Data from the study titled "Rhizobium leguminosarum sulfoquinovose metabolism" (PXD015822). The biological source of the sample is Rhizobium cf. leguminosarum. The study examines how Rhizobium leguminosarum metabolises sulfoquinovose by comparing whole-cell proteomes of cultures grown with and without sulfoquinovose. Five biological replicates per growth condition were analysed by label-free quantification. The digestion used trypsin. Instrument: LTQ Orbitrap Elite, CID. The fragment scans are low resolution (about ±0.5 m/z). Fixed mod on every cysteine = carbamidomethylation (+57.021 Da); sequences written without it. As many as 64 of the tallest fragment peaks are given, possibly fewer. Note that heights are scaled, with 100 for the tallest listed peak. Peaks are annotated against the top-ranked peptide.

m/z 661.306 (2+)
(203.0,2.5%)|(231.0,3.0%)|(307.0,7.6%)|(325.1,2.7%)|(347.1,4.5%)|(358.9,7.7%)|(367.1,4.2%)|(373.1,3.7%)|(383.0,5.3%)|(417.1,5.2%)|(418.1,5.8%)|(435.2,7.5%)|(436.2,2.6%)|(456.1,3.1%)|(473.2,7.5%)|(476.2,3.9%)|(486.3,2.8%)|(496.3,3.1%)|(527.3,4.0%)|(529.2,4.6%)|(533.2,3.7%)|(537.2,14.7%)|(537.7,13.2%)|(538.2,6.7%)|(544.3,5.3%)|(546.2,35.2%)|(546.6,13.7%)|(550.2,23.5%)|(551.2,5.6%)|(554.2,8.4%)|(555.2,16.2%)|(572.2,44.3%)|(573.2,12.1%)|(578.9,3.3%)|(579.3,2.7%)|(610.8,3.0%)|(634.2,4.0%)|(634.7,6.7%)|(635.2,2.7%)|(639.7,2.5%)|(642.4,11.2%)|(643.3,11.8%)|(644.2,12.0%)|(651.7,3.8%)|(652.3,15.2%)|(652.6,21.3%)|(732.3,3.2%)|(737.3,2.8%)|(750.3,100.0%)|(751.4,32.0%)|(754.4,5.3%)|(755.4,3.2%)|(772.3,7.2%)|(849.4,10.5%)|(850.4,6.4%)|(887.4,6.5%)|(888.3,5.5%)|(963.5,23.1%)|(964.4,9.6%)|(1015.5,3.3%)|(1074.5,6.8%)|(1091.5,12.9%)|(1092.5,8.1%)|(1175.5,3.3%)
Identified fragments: 307.0 -> y2, 435.2 -> y3, 550.2 -> y4, 750.3 -> y6, 849.4 -> y7, 963.5 -> y8, 1091.5 -> y9, 546.2 -> y9(2+), 610.8 -> y10(2+), 231.0 -> b2, 473.2 -> b4, 572.2 -> b5, 772.3 -> b7, 887.4 -> b8, 1015.5 -> b9, 1175.5 -> b10, 417.1 -> y3-18, 418.1 -> y3-17, 533.2 -> y4-17, 732.3 -> y6-18, 1074.5 -> y9-17, 537.2 -> y9-18(2+), 456.1 -> b4-17, 554.2 -> b5-18, 555.2 -> b5-17, 754.4 -> b7-18, 544.3 -> a5, 652.6 -> prec-18(2+), 436.2 -> y3 13C, 551.2 -> y4 13C, 573.2 -> b5 13C, 751.4 -> y6 13C, 850.4 -> y7 13C, 964.4 -> y8 13C, 1092.5 -> y9 13C
Candidates:
- TEQNVSLDQCK | 0.99
PTMs: only the fixed ones; Chemical formula: C52H88N16O22S; Monoisotopic mass: 1320.5980 Da; Intensity explained: 74%